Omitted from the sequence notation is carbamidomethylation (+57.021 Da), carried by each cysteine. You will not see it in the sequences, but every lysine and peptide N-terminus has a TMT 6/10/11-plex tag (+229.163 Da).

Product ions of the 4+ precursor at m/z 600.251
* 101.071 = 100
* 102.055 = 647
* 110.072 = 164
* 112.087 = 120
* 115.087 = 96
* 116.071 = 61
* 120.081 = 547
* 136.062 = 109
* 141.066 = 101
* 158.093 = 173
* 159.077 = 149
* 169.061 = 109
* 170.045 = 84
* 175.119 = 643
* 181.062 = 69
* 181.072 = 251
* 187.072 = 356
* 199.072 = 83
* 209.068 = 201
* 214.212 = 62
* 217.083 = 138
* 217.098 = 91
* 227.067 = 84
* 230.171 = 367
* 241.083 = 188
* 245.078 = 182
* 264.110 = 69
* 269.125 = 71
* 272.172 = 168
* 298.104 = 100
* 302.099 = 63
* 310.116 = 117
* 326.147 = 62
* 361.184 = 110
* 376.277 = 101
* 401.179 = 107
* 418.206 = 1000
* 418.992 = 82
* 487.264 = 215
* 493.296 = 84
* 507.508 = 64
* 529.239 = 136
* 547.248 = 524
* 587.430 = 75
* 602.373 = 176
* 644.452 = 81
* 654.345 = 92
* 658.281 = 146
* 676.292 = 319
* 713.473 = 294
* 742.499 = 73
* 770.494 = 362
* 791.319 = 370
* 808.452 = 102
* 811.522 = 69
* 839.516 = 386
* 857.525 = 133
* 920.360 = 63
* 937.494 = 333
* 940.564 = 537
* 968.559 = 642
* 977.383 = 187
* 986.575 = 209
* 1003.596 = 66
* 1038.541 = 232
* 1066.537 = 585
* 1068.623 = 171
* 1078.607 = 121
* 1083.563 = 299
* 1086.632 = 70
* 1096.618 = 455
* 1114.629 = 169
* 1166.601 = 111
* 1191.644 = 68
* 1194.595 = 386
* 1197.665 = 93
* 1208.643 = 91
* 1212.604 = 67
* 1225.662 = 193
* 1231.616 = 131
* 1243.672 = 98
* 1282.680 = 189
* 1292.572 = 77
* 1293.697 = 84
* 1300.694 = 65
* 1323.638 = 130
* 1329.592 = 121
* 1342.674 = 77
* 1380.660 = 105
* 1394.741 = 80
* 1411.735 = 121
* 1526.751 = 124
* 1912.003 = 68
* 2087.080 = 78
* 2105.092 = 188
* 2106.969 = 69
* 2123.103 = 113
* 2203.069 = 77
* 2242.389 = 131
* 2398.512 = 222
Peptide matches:
  KGS[+79.9663]GS[+79.9663]EQEGEDEEGGER: very high, 99%
PTMs: phosphorylation on S3 and phosphorylation on S5 | Theoretical neutral mass: 2396.9776 Da | Explained intensity: 41% | Bond coverage: 11 of 16 | Protein match: RNA polymerase-associated protein CTR9 homolog (CTR9, Q6PD62) | Position in protein: 939-955 | Species: Homo sapiens | Observed mass: 2396.975 Da | Order not shown by the fragments: S3-Q7, G15-E16
Ions assigned: y1 = 175.12, y3 = 361.18, y4 = 418.21, y5 = 547.25, y6 = 676.29, y7 = 791.32, y8 = 920.36, y9 = 977.38, b1 = 587.43, b2 = 644.45, b7 = 1292.57, y1-NH3 = 158.09, y4-NH3 = 401.18, y5-H2O = 529.24, y6-H2O = 658.28, b3-H3PO4 = 713.47, b4-H3PO4 = 770.49, b5-H3PO4 = 937.49, b6-H3PO4 = 1066.54, b7-H3PO4 = 1194.60, b8-H3PO4 = 1323.64, b9-H3PO4 = 1380.66, GED internal = 302.10, Imm-Q = 101.07, Imm-E = 102.06, Imm-R-NH3 = 112.09, cleaved tag = 230.17

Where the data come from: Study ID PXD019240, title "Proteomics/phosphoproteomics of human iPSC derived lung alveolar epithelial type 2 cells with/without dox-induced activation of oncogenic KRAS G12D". Source organism: Homo sapiens. Recorded for this sample: strain: iPSC line with NKX2-1 GFP and SFTPC tdTomato reporters; material: iPSC-derived alveolar epithelial type 2 cells; genotype: doxycycline-inducible KRAS G12D in AAVS1; extract: phosphopeptide enrichment; tmt mix: doxycycline vs vehicle. Cleaved with trypsin. Instrument for these spectra: Q Exactive HF-X. The software merged each recognised isotope cluster into one peak at charge 1.